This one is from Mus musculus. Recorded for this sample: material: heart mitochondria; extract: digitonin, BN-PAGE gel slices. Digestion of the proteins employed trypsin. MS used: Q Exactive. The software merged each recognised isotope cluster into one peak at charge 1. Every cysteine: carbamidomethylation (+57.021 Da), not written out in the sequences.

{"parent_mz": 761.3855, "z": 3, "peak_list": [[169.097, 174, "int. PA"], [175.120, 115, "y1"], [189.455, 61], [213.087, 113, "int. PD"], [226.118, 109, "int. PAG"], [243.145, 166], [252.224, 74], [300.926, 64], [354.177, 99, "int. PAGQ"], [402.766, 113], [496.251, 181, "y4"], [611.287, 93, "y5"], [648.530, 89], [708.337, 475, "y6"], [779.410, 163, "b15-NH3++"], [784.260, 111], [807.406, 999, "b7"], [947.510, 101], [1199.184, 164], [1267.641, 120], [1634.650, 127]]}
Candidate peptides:
1. RYESSALPAGQLTSLPDYASR (prob. 0.90)
Modified residues: none; Chemical formula: C99H156N28O34; Calculated mass: 2281.1339 Da; Matched intensity: 68%; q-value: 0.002; Species: Mus musculus; Neutral mass: 2281.135 Da; Termini: one end was not made by the enzyme; Order not shown by the fragments: R1-L7, P8-L15, Y18-S20